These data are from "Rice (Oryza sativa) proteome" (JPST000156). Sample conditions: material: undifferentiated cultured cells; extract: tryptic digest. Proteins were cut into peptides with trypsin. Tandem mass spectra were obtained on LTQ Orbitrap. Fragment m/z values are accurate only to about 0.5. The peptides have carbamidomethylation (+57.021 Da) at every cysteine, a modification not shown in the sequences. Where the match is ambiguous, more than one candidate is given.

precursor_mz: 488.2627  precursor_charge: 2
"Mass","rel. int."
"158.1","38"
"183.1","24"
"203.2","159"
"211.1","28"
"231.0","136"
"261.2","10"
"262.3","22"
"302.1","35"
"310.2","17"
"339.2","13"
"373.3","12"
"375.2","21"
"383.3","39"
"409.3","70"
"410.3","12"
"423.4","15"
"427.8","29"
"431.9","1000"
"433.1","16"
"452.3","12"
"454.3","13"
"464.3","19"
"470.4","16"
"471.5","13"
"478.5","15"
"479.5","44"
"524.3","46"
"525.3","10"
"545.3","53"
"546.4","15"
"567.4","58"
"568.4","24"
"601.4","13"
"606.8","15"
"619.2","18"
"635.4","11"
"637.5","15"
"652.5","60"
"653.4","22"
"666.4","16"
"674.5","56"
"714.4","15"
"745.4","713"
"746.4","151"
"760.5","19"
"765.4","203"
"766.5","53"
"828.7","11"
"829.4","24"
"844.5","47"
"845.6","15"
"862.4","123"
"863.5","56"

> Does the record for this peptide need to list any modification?
No.

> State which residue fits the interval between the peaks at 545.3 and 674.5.
The spacing of 129.2 matches glutamate (E), whose residue mass is 129.0.

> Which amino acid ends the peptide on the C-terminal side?
K (lysine).

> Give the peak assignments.
y2 = 262.3 | y3 = 375.2 | y5 = 545.3 | y6 = 674.5 | y7 = 745.4 | y8 = 844.5 | b2 = 231.0 | b3 = 302.1 | b8 = 829.4 | a2 = 203.2 | y5 isotope = 546.4 | y7 isotope = 746.4 | y8 isotope = 845.6

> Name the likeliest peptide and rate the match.
MVAEGLLDK (confident, 99%)

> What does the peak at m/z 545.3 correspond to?
The ion observed at m/z 545.3 is y5. It represents the last 5 residues (GLLDK), charge 1+.

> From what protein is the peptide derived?
Centromere/microtubule binding protein (OJ1136_D11.103, A3BMK8), residues 406 to 414 (shared; other genes: 2).